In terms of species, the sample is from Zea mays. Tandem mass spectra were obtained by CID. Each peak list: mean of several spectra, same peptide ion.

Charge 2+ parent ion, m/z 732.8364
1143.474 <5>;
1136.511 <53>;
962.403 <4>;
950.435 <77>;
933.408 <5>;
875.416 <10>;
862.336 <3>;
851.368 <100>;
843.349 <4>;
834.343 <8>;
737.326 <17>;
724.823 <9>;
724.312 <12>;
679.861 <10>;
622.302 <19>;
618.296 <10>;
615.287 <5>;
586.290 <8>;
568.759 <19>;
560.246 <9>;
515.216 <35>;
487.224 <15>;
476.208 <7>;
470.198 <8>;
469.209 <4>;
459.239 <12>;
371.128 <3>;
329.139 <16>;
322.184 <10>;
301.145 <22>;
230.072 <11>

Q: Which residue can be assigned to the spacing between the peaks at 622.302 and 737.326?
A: Delta = 115.024; match: aspartate (D) (residue mass 115.027).

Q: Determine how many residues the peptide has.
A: A total of 12 residues.

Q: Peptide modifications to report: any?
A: No, none.

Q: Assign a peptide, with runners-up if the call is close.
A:
- GGDVWVNDYHFR, 99%

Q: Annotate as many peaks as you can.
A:
* 851.37 = y6
* 950.44 = y7
* 1136.51 = y8
* 515.22 = b5
* 301.15 = a4
* 622.30 = y4
* 568.76 = y8++
* 737.33 = y5
* 329.14 = b4
* 487.22 = a5
* 459.24 = y3
* 724.31 = prec-NH3++
* 230.07 = b3
* 618.30 = y9++
* 322.18 = y2
* 560.25 = y8-NH3++
* 724.82 = prec-NH3++ iso1
* 834.34 = y6-NH3
* 1143.47 = b10
* 933.41 = y7-NH3
* 843.35 = b8

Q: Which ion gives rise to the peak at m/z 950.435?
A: m/z 950.435 is assigned as y7, that is, the last 7 residues (VNDYHFR), charge 1+.

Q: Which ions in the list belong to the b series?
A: b3, b4, b5, b8 and b10.

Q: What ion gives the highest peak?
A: The ion observed at m/z 851.368 is y6. It represents the last 6 residues (NDYHFR), charge 1+.

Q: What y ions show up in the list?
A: y2, y3, y4, y5, y6, y7, y8 and y9.